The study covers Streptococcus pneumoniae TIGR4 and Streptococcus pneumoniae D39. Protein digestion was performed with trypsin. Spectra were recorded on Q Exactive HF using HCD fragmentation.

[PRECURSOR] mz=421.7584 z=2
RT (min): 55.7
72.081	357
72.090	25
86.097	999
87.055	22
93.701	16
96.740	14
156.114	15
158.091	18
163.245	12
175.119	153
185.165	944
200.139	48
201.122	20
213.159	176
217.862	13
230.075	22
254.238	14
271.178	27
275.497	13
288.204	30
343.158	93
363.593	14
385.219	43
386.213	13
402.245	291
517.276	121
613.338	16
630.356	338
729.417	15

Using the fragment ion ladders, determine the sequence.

The neutral mass is 841.502 Da for the 2+ precursor at m/z 421.7584.

For the y series, read from the C-terminus and start from water plus a proton (19.018):
y1 175.119: +156.101 = R
y2 288.204: +113.085 = L/I
y3 402.245: +114.041 = N
y4 517.276: +115.031 = D
y5 630.356: +113.080 = L/I
Last y -> MH+ (whole peptide): 212.15 = a gap that fits L/I + V (order open)

Together the steps give [212.15 Da]LDNLR, with each open stretch written as its mass. L = Leu or Ile.

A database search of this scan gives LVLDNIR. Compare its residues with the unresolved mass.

The gap of 212.15 is LV, calculated 212.152.
Peptide mass: 841.502 Da (calculated).

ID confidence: 0.99
Peak annotations:
- y1, 175.12
- y2, 288.20
- y3, 402.25
- y4, 517.28
- y5, 630.36
- b2, 213.16
- y1-NH3, 158.09
- y2-NH3, 271.18
- y3-NH3, 385.22
- a2, 185.17
- internal DN, 230.08
- internal LDN, 343.16
- imm(V), 72.08
- imm(L/I), 86.10
- imm(N), 87.06